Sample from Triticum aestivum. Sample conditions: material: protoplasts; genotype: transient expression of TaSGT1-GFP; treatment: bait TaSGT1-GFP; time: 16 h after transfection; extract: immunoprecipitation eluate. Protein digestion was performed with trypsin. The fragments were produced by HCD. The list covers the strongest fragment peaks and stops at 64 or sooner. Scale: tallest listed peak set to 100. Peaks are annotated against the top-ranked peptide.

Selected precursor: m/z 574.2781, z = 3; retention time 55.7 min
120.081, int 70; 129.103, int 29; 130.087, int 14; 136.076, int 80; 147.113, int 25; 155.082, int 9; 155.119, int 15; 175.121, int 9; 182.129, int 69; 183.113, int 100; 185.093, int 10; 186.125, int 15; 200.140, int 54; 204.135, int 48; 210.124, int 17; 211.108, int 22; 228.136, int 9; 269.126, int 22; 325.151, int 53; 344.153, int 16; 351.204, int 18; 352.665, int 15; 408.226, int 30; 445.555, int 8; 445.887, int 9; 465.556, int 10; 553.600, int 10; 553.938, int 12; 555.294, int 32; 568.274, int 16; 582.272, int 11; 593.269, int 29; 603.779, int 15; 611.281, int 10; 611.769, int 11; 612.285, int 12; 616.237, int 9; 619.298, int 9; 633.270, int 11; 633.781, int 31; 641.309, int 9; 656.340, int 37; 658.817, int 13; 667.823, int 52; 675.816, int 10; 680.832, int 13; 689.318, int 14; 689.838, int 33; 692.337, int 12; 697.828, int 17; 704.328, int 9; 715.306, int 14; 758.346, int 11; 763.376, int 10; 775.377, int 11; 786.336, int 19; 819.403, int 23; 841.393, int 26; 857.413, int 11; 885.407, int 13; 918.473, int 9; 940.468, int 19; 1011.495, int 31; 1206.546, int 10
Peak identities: none
Peptide matches: no confident match
Measured neutral mass: 1719.812 Da